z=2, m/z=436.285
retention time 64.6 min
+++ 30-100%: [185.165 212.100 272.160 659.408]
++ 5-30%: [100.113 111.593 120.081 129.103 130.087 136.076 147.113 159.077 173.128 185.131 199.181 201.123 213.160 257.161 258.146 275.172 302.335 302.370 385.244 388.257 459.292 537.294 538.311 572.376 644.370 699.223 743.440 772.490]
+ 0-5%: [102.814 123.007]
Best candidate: VLSLALQK
Estimated probability: 0.99
Chemical formula: C40H74N10O11
Matched intensity: 70%
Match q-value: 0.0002
Protein: Ubiquinone biosynthesis protein COQ9, mitochondrial (COQ9, Q05779)
Protein's organism: Saccharomyces cerevisiae
Precursor neutral mass: 870.555 Da
Stretches of unproven order: none
Identified fragments: y1 at 147.113, y2 at 275.172, y3 at 388.257, y4 at 459.292, y5 at 572.376, y6 at 659.408, y7 at 772.490, b2 at 213.160, y1-H2O at 129.103, y1-NH3 at 130.087, y2-H2O at 257.161, y2-NH3 at 258.146, a2 at 185.165, int(LS-CO) at 173.128, int(LS) at 201.123, int(SLA) at 272.160, int(LSLA) at 385.244

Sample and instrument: Species: Saccharomyces cerevisiae. Conditions of this sample: material: isolated mitochondria; extract: digitonin-solubilised protein complexes, blue native gel slice; fraction: gel slice 113. enzyme=trypsin. MS/MS acquired on Orbitrap Exploris 480.